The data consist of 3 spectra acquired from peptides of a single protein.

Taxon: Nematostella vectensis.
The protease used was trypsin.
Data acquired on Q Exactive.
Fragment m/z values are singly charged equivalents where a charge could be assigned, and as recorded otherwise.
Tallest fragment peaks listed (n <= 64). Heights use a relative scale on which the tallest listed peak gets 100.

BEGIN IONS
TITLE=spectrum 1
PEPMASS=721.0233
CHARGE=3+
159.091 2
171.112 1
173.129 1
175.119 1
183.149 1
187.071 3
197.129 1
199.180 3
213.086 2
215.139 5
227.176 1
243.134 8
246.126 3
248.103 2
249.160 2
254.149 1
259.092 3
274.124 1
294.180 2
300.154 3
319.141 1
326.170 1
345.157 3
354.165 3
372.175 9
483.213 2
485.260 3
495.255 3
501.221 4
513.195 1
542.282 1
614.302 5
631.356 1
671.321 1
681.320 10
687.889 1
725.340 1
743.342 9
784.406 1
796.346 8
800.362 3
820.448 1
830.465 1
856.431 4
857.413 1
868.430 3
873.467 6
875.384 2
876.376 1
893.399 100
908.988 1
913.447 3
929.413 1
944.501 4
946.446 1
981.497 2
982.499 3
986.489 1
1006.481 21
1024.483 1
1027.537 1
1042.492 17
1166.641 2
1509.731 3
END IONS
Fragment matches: [(294.180, "y2+"), (495.255, "y4+"), (681.320, "y6+"), (796.346, "y7+"), (893.399, "y8+"), (1006.481, "y9+"), (1024.483, "y18++"), (243.134, "b2+"), (372.175, "b3+"), (485.260, "b4+"), (614.302, "b5+"), (743.342, "b6+"), (856.431, "b7+"), (1042.492, "b9+"), (875.384, "y8-H2O+"), (876.376, "y8-NH3+"), (354.165, "b3-H2O+"), (725.340, "b6-H2O+"), (215.139, "a2+"), (171.112, "internal-GI"), (187.071, "internal-EG"), (199.180, "internal-IL-CO"), (213.086, "internal-PD"), (227.176, "internal-IL"), (259.092, "internal-EE"), (300.154, "internal-LEG"), (326.170, "internal-LPD"), (501.221, "internal-EELE"), (513.195, "internal-PDGEN")]
Candidates: {"IEELEELEGILPDGENSFK": "99%"}

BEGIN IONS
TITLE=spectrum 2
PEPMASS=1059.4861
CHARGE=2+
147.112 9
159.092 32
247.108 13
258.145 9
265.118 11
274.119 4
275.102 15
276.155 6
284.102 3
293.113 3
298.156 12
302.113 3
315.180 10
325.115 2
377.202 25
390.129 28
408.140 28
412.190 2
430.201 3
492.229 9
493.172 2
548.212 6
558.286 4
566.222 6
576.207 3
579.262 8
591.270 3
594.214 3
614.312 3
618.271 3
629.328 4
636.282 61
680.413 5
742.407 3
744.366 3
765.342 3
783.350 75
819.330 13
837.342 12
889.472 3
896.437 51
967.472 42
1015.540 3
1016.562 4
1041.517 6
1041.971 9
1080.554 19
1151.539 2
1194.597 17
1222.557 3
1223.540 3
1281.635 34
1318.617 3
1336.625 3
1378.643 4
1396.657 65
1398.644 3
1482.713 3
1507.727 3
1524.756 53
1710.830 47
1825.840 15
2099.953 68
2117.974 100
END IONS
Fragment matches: [(147.112, "y1+"), (276.155, "y2+"), (377.202, "y3+"), (492.229, "y4+"), (579.262, "y5+"), (636.282, "y6+"), (783.350, "y7+"), (896.437, "y8+"), (967.472, "y9+"), (1080.554, "y10+"), (1194.597, "y11+"), (1281.635, "y12+"), (1396.657, "y13+"), (1524.756, "y14+"), (1710.830, "y15+"), (293.113, "b2+"), (408.140, "b3+"), (594.214, "b4+"), (837.342, "b6+"), (258.145, "y2-H2O+"), (618.271, "y6-H2O+"), (765.342, "y7-H2O+"), (1378.643, "y13-H2O+"), (1507.727, "y14-NH3+"), (275.102, "b2-H2O+"), (390.129, "b3-H2O+"), (576.207, "b4-H2O+"), (819.330, "b6-H2O+"), (265.118, "a2+"), (566.222, "a4+"), (2117.974, "p+"), (274.119, "internal-DW-CO"), (302.113, "internal-DW"), (315.180, "internal-WK"), (159.092, "W immonium")]
Candidates: {"EYDWKDSNLALFGSDTEK": "99%"}

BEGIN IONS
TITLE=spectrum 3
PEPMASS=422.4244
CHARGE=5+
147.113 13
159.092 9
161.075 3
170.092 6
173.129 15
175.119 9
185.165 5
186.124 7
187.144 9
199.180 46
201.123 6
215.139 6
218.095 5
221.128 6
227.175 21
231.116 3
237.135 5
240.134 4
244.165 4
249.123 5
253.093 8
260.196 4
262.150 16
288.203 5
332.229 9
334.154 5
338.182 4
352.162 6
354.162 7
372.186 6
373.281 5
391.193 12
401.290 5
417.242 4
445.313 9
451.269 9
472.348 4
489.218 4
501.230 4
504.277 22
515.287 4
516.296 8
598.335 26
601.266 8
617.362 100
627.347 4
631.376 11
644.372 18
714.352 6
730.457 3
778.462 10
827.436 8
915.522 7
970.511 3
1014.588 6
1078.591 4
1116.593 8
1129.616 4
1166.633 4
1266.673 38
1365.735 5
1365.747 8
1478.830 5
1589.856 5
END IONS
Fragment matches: [(147.113, "y1+"), (332.229, "y3+"), (445.313, "y4+"), (778.462, "y6+"), (915.522, "y7+"), (1014.588, "y8+"), (1129.616, "y9+"), (1266.673, "y10+"), (1365.747, "y11+"), (1478.830, "y12+"), (372.186, "b3+"), (501.230, "b4+"), (1589.856, "y13-H2O+"), (240.134, "b2-H2O+"), (352.162, "internal-VHD"), (489.218, "internal-HDVH"), (159.092, "W immonium")]
Candidates: {"KENEELVHDVHFWIGKK": "99%"}

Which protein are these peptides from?
Gelsolin-like domain-containing protein (NEMVEDRAFT_v1g243391, A7S7K4).

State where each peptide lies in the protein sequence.
EYDWKDSNLALFGSDTEK (9-26), KENEELVHDVHFWIGKK (82-98), IEELEELEGILPDGENSFK (246-264).

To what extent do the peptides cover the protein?
15% of the sequence (54 out of 366 residues).